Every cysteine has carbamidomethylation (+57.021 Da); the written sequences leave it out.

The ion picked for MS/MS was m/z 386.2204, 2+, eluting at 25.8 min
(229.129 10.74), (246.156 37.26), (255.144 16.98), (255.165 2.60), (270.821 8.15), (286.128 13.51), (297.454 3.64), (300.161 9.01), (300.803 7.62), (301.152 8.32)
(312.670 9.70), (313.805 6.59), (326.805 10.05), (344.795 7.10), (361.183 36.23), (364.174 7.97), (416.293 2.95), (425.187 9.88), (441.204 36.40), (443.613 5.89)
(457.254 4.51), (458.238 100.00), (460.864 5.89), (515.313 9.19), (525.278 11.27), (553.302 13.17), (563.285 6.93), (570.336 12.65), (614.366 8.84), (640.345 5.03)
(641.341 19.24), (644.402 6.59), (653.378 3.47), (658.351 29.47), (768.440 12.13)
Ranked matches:
1. ISLPN[+0.9840]AR [98%]
Molecular formula: C33H58N10O11
Monoisotopic mass: 770.4287 Da
Precursor error: -3.1 ppm
Cleavages seen: 4 of 6
Source protein: ATP-dependent Clp protease proteolytic subunit (clpP, B8GX16)
Precursor neutral mass: 770.426 Da
Marked peaks:
- 458.238: y4
- 246.156: y2
- 441.204: y4-NH3
- 361.183: y3
- 658.351: y6
- 229.129: y2-NH3
- 640.345: y6-H2O

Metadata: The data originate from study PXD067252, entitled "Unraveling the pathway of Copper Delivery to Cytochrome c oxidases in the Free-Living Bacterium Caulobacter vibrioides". Sample source (organism): Caulobacter vibrioides NA1000. Washed cell pellets lysed by pressure disruption with 0.01% SDS; FASP with DTT/iodoacetamide and overnight trypsin digestion; nanoElute C18 25 cm nano-LC coupled to timsTOF Pro, DDA-PASEF, Mascot search. Sample details: strain: NA1000; material: whole cells. The digesting enzyme was trypsin. Acquisition instrument: timsTOF Pro.